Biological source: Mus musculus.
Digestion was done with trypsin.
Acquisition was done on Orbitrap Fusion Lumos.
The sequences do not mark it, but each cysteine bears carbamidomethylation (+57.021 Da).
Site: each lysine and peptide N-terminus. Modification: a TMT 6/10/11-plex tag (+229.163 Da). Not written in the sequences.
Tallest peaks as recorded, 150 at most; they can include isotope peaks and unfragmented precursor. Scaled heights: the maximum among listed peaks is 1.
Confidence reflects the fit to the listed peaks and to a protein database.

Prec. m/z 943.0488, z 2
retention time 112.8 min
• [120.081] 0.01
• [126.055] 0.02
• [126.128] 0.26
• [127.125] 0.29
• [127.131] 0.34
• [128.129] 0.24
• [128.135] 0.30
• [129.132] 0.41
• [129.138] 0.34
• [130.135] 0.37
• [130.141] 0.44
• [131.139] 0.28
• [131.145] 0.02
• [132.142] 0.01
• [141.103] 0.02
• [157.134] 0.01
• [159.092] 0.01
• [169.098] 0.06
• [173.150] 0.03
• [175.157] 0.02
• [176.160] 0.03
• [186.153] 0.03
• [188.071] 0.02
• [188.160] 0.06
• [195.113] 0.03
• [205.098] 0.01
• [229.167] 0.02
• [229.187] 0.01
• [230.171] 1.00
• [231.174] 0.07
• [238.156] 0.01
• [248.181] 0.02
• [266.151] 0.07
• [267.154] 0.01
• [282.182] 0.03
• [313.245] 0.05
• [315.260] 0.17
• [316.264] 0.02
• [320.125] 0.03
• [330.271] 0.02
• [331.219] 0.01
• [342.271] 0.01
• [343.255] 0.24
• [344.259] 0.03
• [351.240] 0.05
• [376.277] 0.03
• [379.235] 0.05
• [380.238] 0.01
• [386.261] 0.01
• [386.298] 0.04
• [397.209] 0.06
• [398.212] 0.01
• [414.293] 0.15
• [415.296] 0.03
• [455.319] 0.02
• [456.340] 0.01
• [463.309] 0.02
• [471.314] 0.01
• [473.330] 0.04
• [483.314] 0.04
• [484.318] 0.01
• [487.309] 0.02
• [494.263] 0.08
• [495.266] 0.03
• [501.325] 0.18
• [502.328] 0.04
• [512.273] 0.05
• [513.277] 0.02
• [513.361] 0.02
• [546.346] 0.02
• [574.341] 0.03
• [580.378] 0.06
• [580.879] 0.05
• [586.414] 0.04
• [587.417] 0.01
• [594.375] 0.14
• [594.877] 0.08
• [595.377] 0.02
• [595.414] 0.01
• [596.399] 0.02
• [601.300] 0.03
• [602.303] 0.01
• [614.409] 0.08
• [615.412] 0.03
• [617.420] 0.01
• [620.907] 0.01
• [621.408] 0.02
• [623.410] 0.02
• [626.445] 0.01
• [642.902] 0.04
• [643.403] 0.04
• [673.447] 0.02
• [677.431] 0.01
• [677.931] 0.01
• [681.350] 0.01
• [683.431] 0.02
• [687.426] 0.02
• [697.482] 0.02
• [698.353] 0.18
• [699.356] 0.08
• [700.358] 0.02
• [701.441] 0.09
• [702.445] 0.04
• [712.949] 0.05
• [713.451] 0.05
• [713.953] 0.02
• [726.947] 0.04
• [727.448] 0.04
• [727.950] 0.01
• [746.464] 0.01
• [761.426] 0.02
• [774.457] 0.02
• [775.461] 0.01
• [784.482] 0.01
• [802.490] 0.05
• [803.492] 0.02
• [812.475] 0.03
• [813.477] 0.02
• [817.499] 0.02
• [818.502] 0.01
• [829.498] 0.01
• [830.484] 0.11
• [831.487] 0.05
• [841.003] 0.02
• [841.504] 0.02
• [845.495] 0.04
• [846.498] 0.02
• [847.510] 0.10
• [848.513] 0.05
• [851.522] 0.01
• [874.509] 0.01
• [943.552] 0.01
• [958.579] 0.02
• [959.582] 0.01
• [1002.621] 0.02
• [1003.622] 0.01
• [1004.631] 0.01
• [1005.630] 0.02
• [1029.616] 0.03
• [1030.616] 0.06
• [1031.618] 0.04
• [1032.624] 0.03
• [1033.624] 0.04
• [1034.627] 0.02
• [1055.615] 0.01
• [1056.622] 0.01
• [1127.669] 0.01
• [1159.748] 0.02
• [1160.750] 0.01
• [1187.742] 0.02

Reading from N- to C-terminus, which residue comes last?
It is tryptophan (W).

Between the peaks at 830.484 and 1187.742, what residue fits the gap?
The residue mass of lysine (K) with a TMT 6/10/11-plex tag is 357.258, which matches the gap of 357.258.

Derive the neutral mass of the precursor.
1884.083 Da. Working: subtract the proton mass 1.00728 from the m/z, then multiply by 2.

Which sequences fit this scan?
LASLSEKPPAIDW
How sure: 0.99

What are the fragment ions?
intact tag (230.171), reporter (130.141), reporter (129.132), reporter (130.135), reporter (127.131), reporter (129.138), reporter (128.135), reporter (127.125), reporter (131.139), reporter (126.128), reporter (128.129), b1 (343.255), y6 (698.353), b3 (501.325), a1 (315.260), b2 (414.293), b7^2 (594.375), b6 (830.484), b5 (701.441), int PPAID (494.263), b4 (614.409), y6+i (699.356), b7^2+i (594.877), int PPA (266.151), intact tag+i (231.174), int PAID (397.209), int PPAI (379.235), a6 (802.490), b6+i (831.487), b8^2+i (643.403), b8^2 (642.902), a4 (586.414), a3 (473.330), a2 (386.298), b10^2 (726.947), b3+i (502.328), b3-H2O (483.314), b5+i (702.445), b10^2+i (727.448), int SEK (574.341), b1+i (344.259), b4+i (615.412), y2 (320.125), b6-H2O (812.475), y5 (601.300), int PAI (282.182), b2+i (415.296), int PPAID+i (495.266), b4-H2O (596.399), b12^2+i (841.504), b5-H2O (683.431), a6+i (803.492), b12^2 (841.003), a1+i (316.264), b7^2+2i (595.377), a5 (673.447), b7 (1187.742), a7 (1159.748), int KPPA (623.410), b6-H2O+i (813.477), y6+2i (700.358), int LSEK (687.426), reporter (131.145), y1 (205.098), a4+i (587.417), y7+i (1056.622), a7+i (1160.750), y7 (1055.615), y5+i (602.303), b10^2+2i (727.950), int PAID+i (398.212), imm W (159.092), reporter+i (132.142), b3-H2O+i (484.318), int PPA+i (267.154), int PPAI+i (380.238)

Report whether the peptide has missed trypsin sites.
No.

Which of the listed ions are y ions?
y1, y2, y5, y6 and y7.

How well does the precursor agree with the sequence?
The theoretical value, m/z 943.0454, yields a relative error of +3.6 ppm.

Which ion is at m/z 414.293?
m/z 414.293 is due to b2, that is, the first 2 residues (LA), charge 1+.